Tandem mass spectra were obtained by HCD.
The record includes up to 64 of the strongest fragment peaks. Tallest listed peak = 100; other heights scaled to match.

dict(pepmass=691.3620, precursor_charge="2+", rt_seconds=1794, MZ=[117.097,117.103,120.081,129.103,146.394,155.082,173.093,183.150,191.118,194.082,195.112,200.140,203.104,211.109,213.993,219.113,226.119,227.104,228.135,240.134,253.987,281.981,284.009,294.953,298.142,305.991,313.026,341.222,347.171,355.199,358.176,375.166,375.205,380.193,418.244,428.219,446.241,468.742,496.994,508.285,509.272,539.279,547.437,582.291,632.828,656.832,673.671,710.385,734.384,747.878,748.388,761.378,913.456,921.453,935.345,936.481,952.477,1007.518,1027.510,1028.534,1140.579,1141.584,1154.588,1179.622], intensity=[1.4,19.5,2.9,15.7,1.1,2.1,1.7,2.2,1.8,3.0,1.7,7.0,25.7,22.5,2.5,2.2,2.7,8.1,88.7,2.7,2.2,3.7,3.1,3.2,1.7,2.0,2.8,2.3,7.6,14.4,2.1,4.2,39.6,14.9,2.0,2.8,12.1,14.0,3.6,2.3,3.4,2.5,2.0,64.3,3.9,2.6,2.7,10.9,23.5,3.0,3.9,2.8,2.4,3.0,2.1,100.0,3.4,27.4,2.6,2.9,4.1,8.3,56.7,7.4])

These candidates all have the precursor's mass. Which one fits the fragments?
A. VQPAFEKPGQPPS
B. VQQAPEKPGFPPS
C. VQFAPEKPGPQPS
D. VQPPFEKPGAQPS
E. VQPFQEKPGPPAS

C (VQFAPEKPGPQPS).

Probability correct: 0.99
Fragment ions:
120.081: Imm-F
155.082: int(PG)
191.118: int(FA-28)
200.140: a(2)
203.104: y(2)
211.109: b(2)-17
219.113: int(FA)
226.119: int(PQ)
227.104: int(PE)
228.135: b(2)
298.142: int(APE)
347.171: int(QFA)
355.199: int(PEK)
358.176: b(3)-17
375.205: b(3)
380.193: int(PGPQ)
418.244: a(4)
428.219: y(4)
446.241: b(4)
468.742: y(9)(2+)
509.272: int(PEKPG)
582.291: y(6)
632.828: y(12)-18(2+)
710.385: y(7)
936.481: y(9)
1007.518: y(10)
1154.588: y(11)
1179.622: b(11)